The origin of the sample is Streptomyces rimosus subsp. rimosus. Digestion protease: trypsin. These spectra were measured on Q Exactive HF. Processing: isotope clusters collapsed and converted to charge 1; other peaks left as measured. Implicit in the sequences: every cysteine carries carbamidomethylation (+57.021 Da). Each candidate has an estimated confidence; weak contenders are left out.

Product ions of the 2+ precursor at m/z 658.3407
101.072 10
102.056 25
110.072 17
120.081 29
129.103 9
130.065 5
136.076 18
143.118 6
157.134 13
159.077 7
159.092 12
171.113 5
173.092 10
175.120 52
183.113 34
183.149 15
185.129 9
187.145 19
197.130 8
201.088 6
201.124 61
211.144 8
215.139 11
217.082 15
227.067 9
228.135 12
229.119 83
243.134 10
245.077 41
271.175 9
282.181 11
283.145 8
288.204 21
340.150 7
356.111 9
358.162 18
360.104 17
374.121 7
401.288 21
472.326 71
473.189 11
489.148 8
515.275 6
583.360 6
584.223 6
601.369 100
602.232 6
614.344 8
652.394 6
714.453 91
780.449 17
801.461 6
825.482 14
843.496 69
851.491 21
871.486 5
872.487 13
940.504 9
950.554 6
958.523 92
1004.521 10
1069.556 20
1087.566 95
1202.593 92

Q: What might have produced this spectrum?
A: {"LDEDELEALLR": 0.99}

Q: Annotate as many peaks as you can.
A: 102.056 (immonium E), 157.134 (internal AL-CO), 173.092 (internal EA-CO), 175.120 (y1), 185.129 (internal AL), 201.088 (internal EA), 201.124 (a2), 215.139 (internal EL-CO), 217.082 (internal DE-CO), 227.067 (internal DE-H2O), 229.119 (b2), 243.134 (internal EL), 245.077 (internal DE), 271.175 (y2-NH3), 288.204 (y2), 340.150 (b3-H2O), 356.111 (internal EDE-H2O), 358.162 (b3), 360.104 (internal DED), 374.121 (internal EDE), 401.288 (y3), 472.326 (y4), 473.189 (b4), 489.148 (internal DEDE), 583.360 (y5-H2O), 584.223 (b5-H2O), 601.369 (y5), 602.232 (b5), 714.453 (y6), 825.482 (y7-H2O), 843.496 (y7), 940.504 (y8-H2O), 958.523 (y8), 1069.556 (y9-H2O), 1087.566 (y9), 1202.593 (y10)